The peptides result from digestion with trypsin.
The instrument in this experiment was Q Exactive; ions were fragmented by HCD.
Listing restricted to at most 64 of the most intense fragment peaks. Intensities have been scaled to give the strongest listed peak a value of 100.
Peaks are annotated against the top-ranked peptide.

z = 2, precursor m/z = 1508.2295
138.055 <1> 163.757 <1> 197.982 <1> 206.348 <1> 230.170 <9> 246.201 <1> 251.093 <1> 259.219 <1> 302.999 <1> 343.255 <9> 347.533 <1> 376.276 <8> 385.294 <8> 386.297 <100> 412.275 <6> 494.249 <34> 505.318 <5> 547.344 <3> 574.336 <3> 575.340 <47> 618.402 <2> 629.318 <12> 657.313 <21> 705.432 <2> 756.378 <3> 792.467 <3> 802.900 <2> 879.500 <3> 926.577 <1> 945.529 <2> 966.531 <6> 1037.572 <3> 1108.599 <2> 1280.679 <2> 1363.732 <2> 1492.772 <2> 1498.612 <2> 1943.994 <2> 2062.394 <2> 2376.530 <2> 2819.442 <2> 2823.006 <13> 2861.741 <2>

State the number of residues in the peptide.
Its length is 23 residues.

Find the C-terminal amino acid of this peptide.
It is lysine (K).

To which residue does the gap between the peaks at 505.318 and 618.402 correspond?
The distance between the peaks is 113.084, which fits the residue mass of leucine or isoleucine (L/I), 113.084.

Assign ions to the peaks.
376.276 [y1+ +K[+229.1629]] | 505.318 [y2+ +E] | 618.402 [y3+ +L] | 705.432 [y4+ +S] | 792.467 [y5+ +S] | 879.500 [y6+ +S] | 966.531 [y7+ +S] | 1037.572 [y8+ +A] | 1108.599 [y9+ +A] | 1280.679 [y11+ +AT] | 343.255 [b1+ +[+229.1629]-L] | 494.249 [b2+ +C[+47.9847]] | 657.313 [b3+ +Y] | 756.378 [b4+ +V] | 1363.732 [y12-CH4SO+] | 1492.772 [y13-CH4SO+] | 629.318 [a3+] | 230.170 [tag ion]

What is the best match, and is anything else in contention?
[+229.1629]-LC[+47.9847]YVALDFEQEM[+15.9949]ATAASSSSLEK[+229.1629] [0.90]